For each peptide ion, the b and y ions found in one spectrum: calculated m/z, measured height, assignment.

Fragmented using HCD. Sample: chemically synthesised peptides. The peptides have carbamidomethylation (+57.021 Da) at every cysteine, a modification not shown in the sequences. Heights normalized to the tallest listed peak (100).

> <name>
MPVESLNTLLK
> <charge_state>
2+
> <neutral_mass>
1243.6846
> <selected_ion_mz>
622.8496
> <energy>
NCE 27
   peak_mz     height annotation
   147.113          6         y1
   229.101          8         b2
   260.197          6         y2
   328.169         18         b3
   373.281          2         y3
   457.212          7         b4
   474.329          2         y4
   508.803          2       y9^2
   544.244          2         b5
   557.329        100      y10^2
   588.372          4         y5
   657.328          1         b6
   701.456          5         y6
   771.371          1         b7
   788.488         21         y7
   872.418          2         b8
   917.530         39         y8
   985.502          3         b9
  1016.599         28         y9
  1098.586          1        b10
  1113.651         23        y10
END

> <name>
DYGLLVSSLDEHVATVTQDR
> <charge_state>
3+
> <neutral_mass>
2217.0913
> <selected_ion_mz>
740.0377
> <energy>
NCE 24
   peak_mz     height annotation
   175.119          2         y1
   279.098         14         b2
   336.119         50         b3
   449.203         27         b4
   513.770          2       y9^2
   519.252          5         y4
   562.287         22         b5
   578.291          3      y10^2
   618.321          2         y5
   635.805          5      y11^2
   661.356         11         b6
   692.347          6      y12^2
   719.368          6         y6
   735.863         18      y13^2
   748.388          2         b7
   779.379         79      y14^2
   790.405         12         y7
   828.913         96      y15^2
   850.430          1      b16^2
   885.455        100      y16^2
   889.474          4         y8
   941.997         10      y17^2
   970.508         45      y18^2
  1155.575          2        y10
  1270.602          1        y11
  1383.686          1        y12
END

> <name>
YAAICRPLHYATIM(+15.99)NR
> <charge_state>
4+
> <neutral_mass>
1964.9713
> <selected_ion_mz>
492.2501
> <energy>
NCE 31
   peak_mz     height annotation
   175.119         57         y1
   235.108         56         b2
   289.162         10         y2
   306.145          9         b3
   436.197         15         y3
   473.240          7      b12^3
   511.248         16       y8^2
   541.782         65       b9^2
   549.281         29         y4
   567.790          7       y9^2
   577.964         72      y14^3
   601.643        100      y15^3
   616.316         27      y10^2
   623.313         15      b10^2
   650.329         82         y5
   694.367          7      y11^2
   721.366         83         y6
   774.382         59      y12^2
   830.924         18      y13^2
   866.443          9      y14^2
   884.429         39         y7
   945.497          7         b8
END

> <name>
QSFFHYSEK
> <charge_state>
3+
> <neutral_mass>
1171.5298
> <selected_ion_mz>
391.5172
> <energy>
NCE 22
   peak_mz     height annotation
   147.113         13         y1
   216.098          1         b2
   263.629          1       y4^2
   276.155          2         y2
   324.150          1       b5^2
   332.158         27       y5^2
   363.187         11         y3
   405.693        100       y6^2
   479.227         64       y7^2
   513.719         12       b8^2
   522.743         38       y8^2
   526.251         35         y4
   647.294          1         b5
   663.310         17         y5
   810.378          6         y6
END